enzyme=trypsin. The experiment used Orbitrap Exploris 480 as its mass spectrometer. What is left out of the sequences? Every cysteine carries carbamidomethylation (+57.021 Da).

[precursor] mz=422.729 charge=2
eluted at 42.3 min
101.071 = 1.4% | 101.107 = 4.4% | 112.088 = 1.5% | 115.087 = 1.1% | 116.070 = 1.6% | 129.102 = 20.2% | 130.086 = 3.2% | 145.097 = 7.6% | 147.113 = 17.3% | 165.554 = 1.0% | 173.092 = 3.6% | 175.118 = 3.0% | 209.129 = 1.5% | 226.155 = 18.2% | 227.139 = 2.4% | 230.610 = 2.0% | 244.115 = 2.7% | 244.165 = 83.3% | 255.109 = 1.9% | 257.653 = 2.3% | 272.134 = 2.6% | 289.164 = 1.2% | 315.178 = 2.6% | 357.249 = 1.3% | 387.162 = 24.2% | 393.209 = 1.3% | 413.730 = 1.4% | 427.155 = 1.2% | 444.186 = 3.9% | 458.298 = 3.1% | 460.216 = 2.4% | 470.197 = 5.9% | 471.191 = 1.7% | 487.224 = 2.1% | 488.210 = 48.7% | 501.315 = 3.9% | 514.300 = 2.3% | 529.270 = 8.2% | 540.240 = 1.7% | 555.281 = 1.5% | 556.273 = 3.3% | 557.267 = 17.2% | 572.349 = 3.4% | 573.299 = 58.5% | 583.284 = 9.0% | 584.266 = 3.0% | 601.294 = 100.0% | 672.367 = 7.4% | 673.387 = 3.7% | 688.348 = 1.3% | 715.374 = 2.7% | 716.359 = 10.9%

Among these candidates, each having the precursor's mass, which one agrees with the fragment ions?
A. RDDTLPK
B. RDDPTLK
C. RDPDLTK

The answer is A, RDDTLPK. Number of matched b and y ions: 9 for A, 5 for B and 3 for C.

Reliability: 99%
Fragment matches: 147.113 is y1, 244.165 is y2, 357.249 is y3, 458.298 is y4, 688.348 is y6, 272.134 is b2, 387.162 is b3, 488.210 is b4, 601.294 is b5, 129.102 is y1-H2O, 130.086 is y1-NH3, 226.155 is y2-H2O, 227.139 is y2-NH3, 255.109 is b2-NH3, 470.197 is b4-H2O, 583.284 is b5-H2O, 584.266 is b5-NH3, 460.216 is a4, 573.299 is a5, 101.107 is immonium K, 112.088 is immonium R-NH3